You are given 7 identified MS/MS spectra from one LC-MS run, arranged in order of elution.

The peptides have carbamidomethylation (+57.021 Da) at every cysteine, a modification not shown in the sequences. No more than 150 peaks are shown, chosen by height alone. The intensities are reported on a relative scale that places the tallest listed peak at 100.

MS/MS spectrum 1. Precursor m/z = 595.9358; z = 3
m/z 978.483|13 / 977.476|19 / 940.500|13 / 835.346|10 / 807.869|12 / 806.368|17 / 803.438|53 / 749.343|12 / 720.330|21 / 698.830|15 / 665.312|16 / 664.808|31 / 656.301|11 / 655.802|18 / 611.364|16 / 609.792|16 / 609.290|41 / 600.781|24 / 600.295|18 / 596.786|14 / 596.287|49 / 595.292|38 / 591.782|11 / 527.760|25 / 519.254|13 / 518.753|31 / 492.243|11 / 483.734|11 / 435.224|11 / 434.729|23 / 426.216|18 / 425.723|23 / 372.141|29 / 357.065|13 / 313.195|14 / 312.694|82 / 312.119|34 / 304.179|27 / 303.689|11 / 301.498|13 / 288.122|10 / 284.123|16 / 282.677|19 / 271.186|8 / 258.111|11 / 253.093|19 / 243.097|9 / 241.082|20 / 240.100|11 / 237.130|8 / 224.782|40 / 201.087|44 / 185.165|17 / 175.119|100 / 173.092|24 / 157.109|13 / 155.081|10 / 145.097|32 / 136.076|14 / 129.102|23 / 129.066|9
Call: [Gln->pyro-Glu]-QEAEQYADEDHRRR [very strong, 99%]
Molecular formula: C72H108N26O28
Error: +1.6 ppm
Explained intensity: 53%
Residues the ladder does not order: Q1-E2, E4-Q5, E9-D10, H11-R13
Peaks accounted for:
136.076 imm(Y)
157.109 y1-H2O
173.092 internal EA-CO
175.119 y1
201.087 internal EA
240.100 internal EQ-H2O
241.082 b2
253.093 internal DH
258.111 internal EQ
284.123 a3
304.179 y4-NH3(2+)
312.119 b3
312.694 y4(2+)
313.195 y4(2+) 13C
425.723 y6-H2O(2+)
426.216 y6-NH3(2+)
434.729 y6(2+)
483.734 y7-NH3(2+)
492.243 y7(2+)
518.753 y8-H2O(2+)
519.254 y8-H2O(2+) 13C
527.760 y8(2+)
600.781 y9-NH3(2+)
609.290 y9(2+)
609.792 y9(2+) 13C
664.808 y10-NH3(2+)
665.312 y10-NH3(2+) 13C

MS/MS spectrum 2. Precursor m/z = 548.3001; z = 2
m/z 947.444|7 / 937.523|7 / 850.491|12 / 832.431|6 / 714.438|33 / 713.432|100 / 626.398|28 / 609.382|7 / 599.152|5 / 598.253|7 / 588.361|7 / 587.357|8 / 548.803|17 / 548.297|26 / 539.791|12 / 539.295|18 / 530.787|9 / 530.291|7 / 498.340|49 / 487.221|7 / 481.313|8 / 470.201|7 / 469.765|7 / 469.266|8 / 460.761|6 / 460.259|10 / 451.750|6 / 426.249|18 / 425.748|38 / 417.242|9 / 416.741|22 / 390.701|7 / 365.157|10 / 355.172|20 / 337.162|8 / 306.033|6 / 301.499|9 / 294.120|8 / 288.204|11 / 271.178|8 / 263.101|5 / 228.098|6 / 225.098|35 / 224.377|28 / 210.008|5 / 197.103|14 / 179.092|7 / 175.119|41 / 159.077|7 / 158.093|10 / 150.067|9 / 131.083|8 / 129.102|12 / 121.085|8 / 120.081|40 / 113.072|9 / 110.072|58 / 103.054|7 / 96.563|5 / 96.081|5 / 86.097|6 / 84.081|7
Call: GTSHSQPIIR [very strong, 99%]
Molecular formula: C46H78N16O15
Error: +2.2 ppm
Explained intensity: 70%
Residues the ladder does not order: G1-T2, P7-I8
Peaks accounted for:
86.097 imm(L/I)
110.072 imm(H)
131.083 a2
158.093 y1-NH3
159.077 b2
175.119 y1
197.103 internal SH-CO
225.098 internal SH
228.098 b3-H2O
271.178 y2-NH3
288.204 y2
365.157 b4-H2O
416.741 y7-H2O(2+)
417.242 y7-H2O(2+) 13C
425.748 y7(2+)
426.249 y7(2+) 13C
460.259 y8-H2O(2+)
460.761 y8-H2O(2+) 13C
469.266 y8(2+)
469.765 y8(2+) 13C
470.201 b5
481.313 y4-NH3
498.340 y4
539.295 precursor-H2O(2+)
539.791 precursor-NH3(2+)
548.297 precursor(2+)
548.803 precursor(2+) 13C
598.253 b6
626.398 y5
713.432 y6
714.438 y6 13C
850.491 y7
937.523 y8

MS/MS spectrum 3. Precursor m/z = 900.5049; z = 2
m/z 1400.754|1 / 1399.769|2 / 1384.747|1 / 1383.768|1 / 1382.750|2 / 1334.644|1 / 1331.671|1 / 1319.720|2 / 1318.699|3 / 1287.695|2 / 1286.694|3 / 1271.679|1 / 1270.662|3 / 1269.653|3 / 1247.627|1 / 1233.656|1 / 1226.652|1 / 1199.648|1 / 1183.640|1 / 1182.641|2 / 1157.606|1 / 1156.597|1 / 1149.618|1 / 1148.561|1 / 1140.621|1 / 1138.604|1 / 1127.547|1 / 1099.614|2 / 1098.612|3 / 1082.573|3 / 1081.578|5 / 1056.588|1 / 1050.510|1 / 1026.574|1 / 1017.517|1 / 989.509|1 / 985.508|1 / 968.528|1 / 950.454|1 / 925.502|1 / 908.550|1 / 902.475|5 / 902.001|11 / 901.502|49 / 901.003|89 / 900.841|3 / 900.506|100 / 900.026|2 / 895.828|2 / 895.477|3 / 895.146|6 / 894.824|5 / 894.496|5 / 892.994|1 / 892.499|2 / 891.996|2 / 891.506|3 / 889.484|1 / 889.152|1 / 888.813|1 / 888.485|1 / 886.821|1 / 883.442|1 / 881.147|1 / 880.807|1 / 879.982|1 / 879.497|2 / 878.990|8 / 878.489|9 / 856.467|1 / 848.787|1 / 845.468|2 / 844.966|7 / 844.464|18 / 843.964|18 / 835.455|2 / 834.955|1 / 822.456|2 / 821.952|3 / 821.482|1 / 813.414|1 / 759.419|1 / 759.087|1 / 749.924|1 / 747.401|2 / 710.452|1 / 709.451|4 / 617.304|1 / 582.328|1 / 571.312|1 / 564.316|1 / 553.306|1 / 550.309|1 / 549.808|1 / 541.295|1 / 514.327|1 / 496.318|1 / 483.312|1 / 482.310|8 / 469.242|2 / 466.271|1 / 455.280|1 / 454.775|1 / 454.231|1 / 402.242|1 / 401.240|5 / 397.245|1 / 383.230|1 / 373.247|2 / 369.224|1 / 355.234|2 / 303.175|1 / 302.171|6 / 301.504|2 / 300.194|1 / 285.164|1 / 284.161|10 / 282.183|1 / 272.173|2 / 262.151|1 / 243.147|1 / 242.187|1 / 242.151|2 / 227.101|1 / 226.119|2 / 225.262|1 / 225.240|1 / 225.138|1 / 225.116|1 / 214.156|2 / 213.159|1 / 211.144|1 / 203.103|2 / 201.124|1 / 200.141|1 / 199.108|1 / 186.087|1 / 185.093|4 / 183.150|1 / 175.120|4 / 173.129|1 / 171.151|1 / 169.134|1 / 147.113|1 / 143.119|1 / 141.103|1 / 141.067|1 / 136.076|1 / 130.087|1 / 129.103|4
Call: TTVVLSTPYEARPPRI [very strong, 99%]
Molecular formula: C81H134N22O24
Error: +0.6 ppm
Explained intensity: 65%
Residues the ladder does not order: P8-E10, A11-R12, P13-R15
Peaks accounted for:
136.076 imm(Y)
185.093 b2-H2O
203.103 b2
282.183 internal TVV-H2O
284.161 b3-H2O
285.164 b3-H2O 13C
300.194 internal TVV
302.171 b3
303.175 b3 13C
373.247 a4
383.230 b4-H2O
401.240 b4
402.242 b4 13C
482.310 y4
483.312 y4 13C
496.318 b5-H2O
514.327 b5
541.295 y9-NH3(2+)
549.808 y9(2+)
550.309 y9(2+) 13C
617.304 internal PYEAR
709.451 y6
710.452 y6 13C
749.924 y13(2+)
834.955 b15(2+)
835.455 b15(2+) 13C
891.506 precursor-H2O(2+)
891.996 precursor-NH3(2+)
892.499 precursor-NH3(2+) 13C
892.994 precursor-NH3(2+) 13C2
900.506 precursor(2+)
901.003 precursor(2+) 13C
901.502 precursor(2+) 13C2
902.001 precursor(2+) 13C3
1081.578 y9-NH3
1082.573 y9-NH3 13C
1098.612 y9
1099.614 y9 13C
1182.641 y10-NH3
1183.640 y10-NH3 13C
1199.648 y10
1269.653 y11-NH3
1270.662 y11-NH3 13C
1286.694 y11
1287.695 y11 13C
1318.699 b12
1382.750 y12-NH3
1399.769 y12

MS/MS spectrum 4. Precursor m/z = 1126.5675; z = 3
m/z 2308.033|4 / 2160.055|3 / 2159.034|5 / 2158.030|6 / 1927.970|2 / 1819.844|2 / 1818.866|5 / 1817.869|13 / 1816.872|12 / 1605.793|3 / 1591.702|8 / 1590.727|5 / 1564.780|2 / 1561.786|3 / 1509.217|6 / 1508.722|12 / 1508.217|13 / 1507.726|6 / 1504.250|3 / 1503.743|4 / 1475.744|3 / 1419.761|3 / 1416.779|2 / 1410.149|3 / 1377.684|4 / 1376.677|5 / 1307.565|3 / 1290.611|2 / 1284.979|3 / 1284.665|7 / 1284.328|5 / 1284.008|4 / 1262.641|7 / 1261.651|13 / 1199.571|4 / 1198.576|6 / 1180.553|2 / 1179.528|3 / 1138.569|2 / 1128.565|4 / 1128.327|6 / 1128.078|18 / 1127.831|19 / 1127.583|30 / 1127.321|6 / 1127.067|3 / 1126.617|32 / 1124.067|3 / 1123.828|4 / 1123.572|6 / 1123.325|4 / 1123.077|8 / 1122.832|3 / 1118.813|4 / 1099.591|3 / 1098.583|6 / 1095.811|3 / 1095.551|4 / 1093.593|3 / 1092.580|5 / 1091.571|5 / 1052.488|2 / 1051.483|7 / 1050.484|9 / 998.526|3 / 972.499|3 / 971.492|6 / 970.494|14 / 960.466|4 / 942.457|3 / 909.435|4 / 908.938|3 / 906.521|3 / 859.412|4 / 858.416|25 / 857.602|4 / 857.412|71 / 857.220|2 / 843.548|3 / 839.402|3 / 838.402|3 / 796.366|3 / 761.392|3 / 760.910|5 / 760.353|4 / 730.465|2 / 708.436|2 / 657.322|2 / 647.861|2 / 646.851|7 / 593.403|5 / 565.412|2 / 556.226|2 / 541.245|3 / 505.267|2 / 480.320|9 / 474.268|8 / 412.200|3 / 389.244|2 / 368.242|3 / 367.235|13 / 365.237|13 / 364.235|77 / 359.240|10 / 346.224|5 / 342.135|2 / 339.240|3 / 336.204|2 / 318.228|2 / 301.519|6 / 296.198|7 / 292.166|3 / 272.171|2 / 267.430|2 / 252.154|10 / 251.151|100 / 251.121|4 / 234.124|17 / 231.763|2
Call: LHIPVVAILDTNCDPDEVDYKIPGNDDAIR [strong, 90%]
Molecular formula: C147H233N39O50S
Error: +5.8 ppm
Explained intensity: 57%
Residues the ladder does not order: L1-H2, P4-A7, L9-D14, P15-E17, G24-D26, A28-R30
Peaks accounted for:
251.151 b2
252.154 b2 13C
292.166 internal YK
296.198 internal PVV
339.240 internal KIP
346.224 b3-H2O
359.240 y3
364.235 b3
365.237 b3 13C
367.235 internal PVVA
368.242 internal PVVA 13C
474.268 y4
480.320 internal PVVAI
556.226 internal PDEVD
593.403 internal PVVAIL
730.465 b7
760.353 y7
839.402 y8-H2O
843.548 b8
857.412 y8
858.416 y8 13C
859.412 y8 13C2
908.938 y16(2+)
909.435 y16(2+) 13C
970.494 y9
971.492 y9 13C
972.499 y9 13C2
1098.583 y10
1099.591 y10 13C
1261.651 y11
1376.677 y12
1377.684 y12 13C
1475.744 y13
1507.726 y27(2+)
1508.217 y27(2+) 13C
1508.722 y27(2+) 13C2
1509.217 y27(2+) 13C3
1561.786 b14
1816.872 y16
1817.869 y16 13C
1818.866 y16 13C2

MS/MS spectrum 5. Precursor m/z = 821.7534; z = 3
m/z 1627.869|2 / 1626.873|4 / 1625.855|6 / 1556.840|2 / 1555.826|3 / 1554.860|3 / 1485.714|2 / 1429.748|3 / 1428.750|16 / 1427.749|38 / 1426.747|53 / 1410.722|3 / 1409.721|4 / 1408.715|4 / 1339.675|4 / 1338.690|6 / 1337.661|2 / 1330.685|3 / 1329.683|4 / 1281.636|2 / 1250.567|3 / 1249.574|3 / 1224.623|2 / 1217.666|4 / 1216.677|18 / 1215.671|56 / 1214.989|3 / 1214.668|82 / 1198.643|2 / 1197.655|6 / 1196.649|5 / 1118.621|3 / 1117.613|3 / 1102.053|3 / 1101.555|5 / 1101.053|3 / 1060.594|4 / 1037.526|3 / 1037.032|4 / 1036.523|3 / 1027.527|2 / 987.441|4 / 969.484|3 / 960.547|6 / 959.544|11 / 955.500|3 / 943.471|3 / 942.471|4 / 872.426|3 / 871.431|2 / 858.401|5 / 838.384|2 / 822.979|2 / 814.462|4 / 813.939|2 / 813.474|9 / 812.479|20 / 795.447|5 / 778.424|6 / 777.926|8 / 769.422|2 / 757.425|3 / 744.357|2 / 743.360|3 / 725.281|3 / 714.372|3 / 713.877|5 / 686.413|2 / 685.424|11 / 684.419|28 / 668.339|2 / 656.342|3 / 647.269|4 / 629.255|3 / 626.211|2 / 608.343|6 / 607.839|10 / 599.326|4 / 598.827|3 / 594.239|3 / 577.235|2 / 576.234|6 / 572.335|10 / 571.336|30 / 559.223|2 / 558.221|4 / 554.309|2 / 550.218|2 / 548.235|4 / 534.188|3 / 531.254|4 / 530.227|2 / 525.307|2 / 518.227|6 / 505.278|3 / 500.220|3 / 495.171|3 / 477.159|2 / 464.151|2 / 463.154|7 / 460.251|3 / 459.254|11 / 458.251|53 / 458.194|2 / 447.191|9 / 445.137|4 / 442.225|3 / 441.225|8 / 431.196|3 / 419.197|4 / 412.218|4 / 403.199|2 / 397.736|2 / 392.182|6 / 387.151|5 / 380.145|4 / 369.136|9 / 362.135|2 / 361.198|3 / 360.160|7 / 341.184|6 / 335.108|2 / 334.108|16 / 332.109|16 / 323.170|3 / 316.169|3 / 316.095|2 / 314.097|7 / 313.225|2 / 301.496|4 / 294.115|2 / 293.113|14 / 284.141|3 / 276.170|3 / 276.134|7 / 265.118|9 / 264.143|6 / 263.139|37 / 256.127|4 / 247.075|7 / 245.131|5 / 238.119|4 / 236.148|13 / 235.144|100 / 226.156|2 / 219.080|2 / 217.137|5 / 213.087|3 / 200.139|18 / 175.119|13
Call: VYESDMIAKPDPGTFQILPWR [very strong, 99%]
Molecular formula: C114H171N27O32S
Error: +3.2 ppm
Explained intensity: 82%
Residues the ladder does not order: V1-Y2, S4-D5, I7-A8
Peaks accounted for:
175.119 y1
200.139 internal AK
213.087 internal PD
219.080 internal DM-CO
226.156 internal KP
235.144 a2
236.148 a2 13C
238.119 internal PGT-H2O
245.131 b2-H2O
247.075 internal DM
256.127 internal PGT
263.139 b2
264.143 b2 13C
265.118 internal YE-CO
276.134 internal FQ
284.141 internal PW
293.113 internal YE
294.115 internal YE 13C
313.225 internal IAK
314.097 internal ESD-H2O
316.095 internal SDM-H2O
316.169 internal MIA
332.109 internal ESD
334.108 internal SDM
335.108 internal SDM 13C
341.184 internal KPD
360.160 internal DMI
361.198 y2
362.135 internal YES-H2O
380.145 internal YES
392.182 b3
403.199 internal PGTF
412.218 internal AKPD
431.196 internal DMIA
441.225 y3-NH3
442.225 y3-NH3 13C
447.191 internal SDMI
458.251 y3
459.254 y3 13C
495.171 internal YESD
531.254 internal PGTFQ
554.309 y4-NH3
571.336 y4
572.335 y4 13C
576.234 b5-H2O
577.235 b5-H2O 13C
594.239 b5
598.827 y10-H2O(2+)
599.326 y10-NH3(2+)
607.839 y10(2+)
608.343 y10(2+) 13C
656.342 y11-H2O(2+)
684.419 y5
685.424 y5 13C
713.877 y12(2+)
725.281 b6
777.926 y13(2+)
778.424 y13(2+) 13C
795.447 y6-NH3
812.479 y6
959.544 y7
960.547 y7 13C
1027.527 y18-H2O(2+)
1036.523 y18(2+)
1037.032 y18(2+) 13C
1037.526 y18(2+) 13C2
1060.594 y8
1101.053 y19(2+)
1101.555 y19(2+) 13C
1102.053 y19(2+) 13C2
1117.613 y9
1118.621 y9 13C
1196.649 y10-H2O
1197.655 y10-NH3
1214.668 y10
1215.671 y10 13C
1216.677 y10 13C2
1249.574 b11
1250.567 b11 13C
1329.683 y11
1330.685 y11 13C
1409.721 y12-NH3
1410.722 y12-NH3 13C
1426.747 y12
1427.749 y12 13C
1428.750 y12 13C2
1429.748 y12 13C3
1554.860 y13

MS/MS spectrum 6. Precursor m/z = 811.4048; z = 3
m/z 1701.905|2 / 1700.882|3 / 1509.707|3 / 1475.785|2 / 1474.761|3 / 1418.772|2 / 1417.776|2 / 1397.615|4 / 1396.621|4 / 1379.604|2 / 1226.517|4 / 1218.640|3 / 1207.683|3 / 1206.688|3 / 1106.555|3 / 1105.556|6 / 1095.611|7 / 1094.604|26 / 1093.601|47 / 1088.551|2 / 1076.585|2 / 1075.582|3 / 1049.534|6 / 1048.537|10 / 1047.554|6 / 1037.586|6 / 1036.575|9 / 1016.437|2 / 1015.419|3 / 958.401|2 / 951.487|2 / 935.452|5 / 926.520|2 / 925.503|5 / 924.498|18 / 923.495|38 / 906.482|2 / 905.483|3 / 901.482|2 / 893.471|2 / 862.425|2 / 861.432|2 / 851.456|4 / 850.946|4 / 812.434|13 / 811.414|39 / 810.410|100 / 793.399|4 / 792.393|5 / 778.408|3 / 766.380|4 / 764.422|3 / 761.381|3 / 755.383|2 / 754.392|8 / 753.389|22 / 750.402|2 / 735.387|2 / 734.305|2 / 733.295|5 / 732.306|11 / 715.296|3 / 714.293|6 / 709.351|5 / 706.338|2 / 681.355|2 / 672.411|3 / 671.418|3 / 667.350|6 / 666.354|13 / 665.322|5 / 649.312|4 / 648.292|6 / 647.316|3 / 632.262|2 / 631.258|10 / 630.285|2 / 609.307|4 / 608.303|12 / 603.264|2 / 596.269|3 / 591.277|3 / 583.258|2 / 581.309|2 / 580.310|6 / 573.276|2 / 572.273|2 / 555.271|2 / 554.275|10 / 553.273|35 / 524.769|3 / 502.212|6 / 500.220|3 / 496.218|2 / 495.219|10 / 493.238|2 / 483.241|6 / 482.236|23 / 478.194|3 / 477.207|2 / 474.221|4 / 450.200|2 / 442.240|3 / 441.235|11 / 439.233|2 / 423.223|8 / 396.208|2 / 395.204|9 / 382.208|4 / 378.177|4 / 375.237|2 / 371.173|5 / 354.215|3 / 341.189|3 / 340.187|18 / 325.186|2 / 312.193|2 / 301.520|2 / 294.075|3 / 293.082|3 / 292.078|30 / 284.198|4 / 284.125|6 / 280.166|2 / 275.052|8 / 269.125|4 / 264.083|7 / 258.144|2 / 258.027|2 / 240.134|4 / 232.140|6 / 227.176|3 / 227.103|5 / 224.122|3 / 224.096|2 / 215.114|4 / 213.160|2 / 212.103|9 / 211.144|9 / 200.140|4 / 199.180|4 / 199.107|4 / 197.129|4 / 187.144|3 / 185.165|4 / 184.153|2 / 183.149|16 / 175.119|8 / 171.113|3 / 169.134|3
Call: MCPIETPEGPNIGLIGSLASYGR [very strong, 99%]
Molecular formula: C105H170N28O34S2
Error: +2.1 ppm
Explained intensity: 62%
Residues the ladder does not order: M1-C2, P3-I4, P7-E8, P10-N11, I15-G16
Peaks accounted for:
171.113 internal IG
175.119 y1
183.149 internal PI-CO
184.153 internal PI-CO 13C
199.107 internal TP
199.180 internal LI-CO
211.144 internal PI
212.103 internal PN
215.114 y2-NH3
227.103 internal PE
227.176 internal LI
232.140 y2
240.134 internal IGS-H2O
258.144 internal IGS
264.083 a2
269.125 internal GPN
284.125 internal PEG
284.198 internal IGL
292.078 b2
293.082 b2 13C
325.186 internal PNI
340.187 internal PIE
341.189 internal PIE 13C
371.173 internal CPI
378.177 y3-NH3
382.208 internal GPNI
395.204 y3
396.208 y3 13C
441.235 internal PIET
442.240 internal PIET 13C
474.221 a4
482.236 y4
483.241 y4 13C
495.219 internal PEGPN
496.218 internal PEGPN 13C
500.220 internal CPIE
502.212 b4
553.273 y5
554.275 y5 13C
603.264 a5
608.303 internal PEGPNI
609.307 internal PEGPNI 13C
631.258 b5
632.262 b5 13C
666.354 y6
714.293 b6-H2O
715.296 b6-H2O 13C
732.306 b6
753.389 y7
754.392 y7 13C
792.393 y8-H2O
793.399 y8-H2O 13C
850.946 y17(2+)
851.456 y17(2+) 13C
901.482 y18(2+)
905.483 y9-H2O
906.482 y9-H2O 13C
923.495 y9
924.498 y9 13C
925.503 y9 13C2
958.401 b8
1015.419 b9
1036.575 y10
1037.586 y10 13C
1075.582 y11-H2O
1076.585 y11-H2O 13C
1093.601 y11
1094.604 y11 13C
1095.611 y11 13C2
1206.688 y12
1207.683 y12 13C
1226.517 b11
1379.604 b13-NH3
1396.621 b13
1397.615 b13 13C
1417.776 y14
1418.772 y14 13C
1509.707 b14
1700.882 y17

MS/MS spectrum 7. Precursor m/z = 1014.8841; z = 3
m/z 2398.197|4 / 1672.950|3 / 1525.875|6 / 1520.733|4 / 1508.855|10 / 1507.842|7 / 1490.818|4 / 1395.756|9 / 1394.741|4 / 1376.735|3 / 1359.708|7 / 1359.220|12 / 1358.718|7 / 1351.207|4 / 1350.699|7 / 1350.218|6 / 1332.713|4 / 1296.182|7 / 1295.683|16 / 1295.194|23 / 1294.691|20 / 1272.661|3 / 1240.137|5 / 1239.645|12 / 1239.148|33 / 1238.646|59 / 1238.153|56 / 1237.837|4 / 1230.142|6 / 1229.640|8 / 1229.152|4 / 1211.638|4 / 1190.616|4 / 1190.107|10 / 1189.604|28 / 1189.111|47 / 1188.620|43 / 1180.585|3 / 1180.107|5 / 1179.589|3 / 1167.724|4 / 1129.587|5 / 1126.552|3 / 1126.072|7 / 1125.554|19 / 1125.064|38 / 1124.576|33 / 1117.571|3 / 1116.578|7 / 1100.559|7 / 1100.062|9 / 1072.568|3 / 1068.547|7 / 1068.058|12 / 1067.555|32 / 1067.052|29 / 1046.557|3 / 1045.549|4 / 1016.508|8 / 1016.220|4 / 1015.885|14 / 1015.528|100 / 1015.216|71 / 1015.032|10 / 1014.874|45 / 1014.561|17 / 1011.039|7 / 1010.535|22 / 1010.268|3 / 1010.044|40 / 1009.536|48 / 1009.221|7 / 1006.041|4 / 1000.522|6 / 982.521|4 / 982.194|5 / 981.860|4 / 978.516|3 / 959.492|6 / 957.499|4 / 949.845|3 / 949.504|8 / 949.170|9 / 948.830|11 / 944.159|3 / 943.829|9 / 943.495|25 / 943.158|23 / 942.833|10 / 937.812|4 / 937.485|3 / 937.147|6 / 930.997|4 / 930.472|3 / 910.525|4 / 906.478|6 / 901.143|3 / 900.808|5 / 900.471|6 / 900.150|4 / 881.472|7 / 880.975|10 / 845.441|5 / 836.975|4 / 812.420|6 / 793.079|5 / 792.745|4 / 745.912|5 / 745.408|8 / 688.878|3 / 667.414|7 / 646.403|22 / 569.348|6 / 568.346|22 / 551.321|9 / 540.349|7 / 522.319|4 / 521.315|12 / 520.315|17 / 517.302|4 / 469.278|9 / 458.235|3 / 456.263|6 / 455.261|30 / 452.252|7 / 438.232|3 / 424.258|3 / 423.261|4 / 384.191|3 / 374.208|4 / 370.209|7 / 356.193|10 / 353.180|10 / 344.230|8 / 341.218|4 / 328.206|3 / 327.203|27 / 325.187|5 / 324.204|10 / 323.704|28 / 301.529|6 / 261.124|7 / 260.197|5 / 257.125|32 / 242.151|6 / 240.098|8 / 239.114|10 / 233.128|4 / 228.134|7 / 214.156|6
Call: VVQQIVKDDGTVAAEISGVAGMLDLTTRR [strong, 90%]
Molecular formula: C129H224N38O44S
Error: +4.1 ppm
Explained intensity: 55%
Residues the ladder does not order: G10-V12, A14-E15, S17-D24, L25-R29
Peaks accounted for:
214.156 internal QI-CO
228.134 internal VQ
242.151 internal QI
257.125 internal QQ
323.704 y5(2+)
324.204 y5(2+) 13C
327.203 b3
328.206 b3 13C
341.218 internal QIV
356.193 internal VQQ
370.209 internal QQI
438.232 b4-NH3
455.261 b4
456.263 b4 13C
469.278 internal VQQI
540.349 a5
551.321 b5-NH3
568.346 b5
569.348 b5 13C
646.403 y5
667.414 b6
688.878 y13(2+)
745.408 y14(2+)
745.912 y14(2+) 13C
845.441 y16(2+)
880.975 y17(2+)
881.472 y17(2+) 13C
910.525 b8
948.830 y27(3+)
949.170 y27(3+) 13C
949.504 y27(3+) 13C2
949.845 y27(3+) 13C3
981.860 y28(3+)
982.194 y28(3+) 13C
982.521 y28(3+) 13C2
1000.522 y20-H2O(2+)
1009.221 precursor-NH3(3+)
1009.536 y20(2+)
1010.044 y20(2+) 13C
1045.549 y9-NH3
1046.557 y9-NH3 13C
1067.052 y21(2+)
1067.555 y21(2+) 13C
1068.058 y21(2+) 13C2
1116.578 y10-NH3
1124.576 y22(2+)
1179.589 y23-H2O(2+)
1180.107 y23-NH3(2+)
1188.620 y23(2+)
1189.111 y23(2+) 13C
1189.604 y23(2+) 13C2
1190.107 y23(2+) 13C3
1229.152 y24-H2O(2+)
1229.640 y24-NH3(2+)
1230.142 y24-NH3(2+) 13C
1238.153 y24(2+)
1238.646 y24(2+) 13C
1239.148 y24(2+) 13C2
1239.645 y24(2+) 13C3
1272.661 y12-NH3
1294.691 y25(2+)
1295.194 y25(2+) 13C
1350.218 y26-NH3(2+)
1358.718 y26(2+)
1359.220 y26(2+) 13C
1376.735 y13

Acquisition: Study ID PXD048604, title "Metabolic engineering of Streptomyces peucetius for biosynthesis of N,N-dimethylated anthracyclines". Taxonomy: Streptomyces peucetius subsp. caesius. The digestion used trypsin. Mass spectrometer Q Exactive HF, fragmentation HCD.